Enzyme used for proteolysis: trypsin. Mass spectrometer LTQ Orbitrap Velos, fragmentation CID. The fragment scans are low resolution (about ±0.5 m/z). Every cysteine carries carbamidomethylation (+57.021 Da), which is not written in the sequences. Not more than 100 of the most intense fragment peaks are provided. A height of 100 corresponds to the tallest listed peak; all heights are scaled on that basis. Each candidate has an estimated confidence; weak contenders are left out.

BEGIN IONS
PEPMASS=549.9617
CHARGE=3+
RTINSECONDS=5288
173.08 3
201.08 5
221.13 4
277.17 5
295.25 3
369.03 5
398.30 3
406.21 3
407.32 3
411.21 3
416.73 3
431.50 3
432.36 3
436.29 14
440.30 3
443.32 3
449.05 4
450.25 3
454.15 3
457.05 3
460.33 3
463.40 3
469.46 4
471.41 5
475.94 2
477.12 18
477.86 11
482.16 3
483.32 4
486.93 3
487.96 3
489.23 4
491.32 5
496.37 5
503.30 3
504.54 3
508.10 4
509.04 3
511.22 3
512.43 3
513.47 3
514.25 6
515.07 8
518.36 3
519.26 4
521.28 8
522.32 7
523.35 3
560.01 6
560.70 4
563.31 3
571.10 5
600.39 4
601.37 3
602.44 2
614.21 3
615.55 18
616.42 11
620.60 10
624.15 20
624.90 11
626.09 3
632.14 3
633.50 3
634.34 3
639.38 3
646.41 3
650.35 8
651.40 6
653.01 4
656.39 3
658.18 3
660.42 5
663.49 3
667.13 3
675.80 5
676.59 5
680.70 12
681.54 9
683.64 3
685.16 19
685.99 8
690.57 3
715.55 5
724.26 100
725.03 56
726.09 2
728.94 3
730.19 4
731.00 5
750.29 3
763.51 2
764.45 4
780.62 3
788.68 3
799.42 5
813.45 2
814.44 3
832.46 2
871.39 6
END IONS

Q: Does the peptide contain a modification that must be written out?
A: Yes. On the peptide: a heavy SILAC label on K12 and a heavy SILAC label on R14.

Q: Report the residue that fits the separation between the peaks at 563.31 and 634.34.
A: That is a gap of 71.03, so it matches alanine (A) (residue mass 71.04).

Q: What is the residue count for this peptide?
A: Residue count: 14.

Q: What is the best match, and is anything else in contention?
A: AESLQQEVEALK[+8.0142]ER[+10.0083]
Certainty: 99%

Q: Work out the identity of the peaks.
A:
  724.26 y12++
  624.15 y10++
  615.55 y10-H2O++
  680.70 y11++
  201.08 b2+
  634.34 y5+
  563.31 y4+
  763.51 y6+

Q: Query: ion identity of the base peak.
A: What appears at m/z 724.26 is y12++, namely the last 12 residues (SLQQEVEALKER), charge 2+.

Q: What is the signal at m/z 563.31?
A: At m/z 563.31: y4+, corresponding to the last 4 residues (LKER), charge 1+.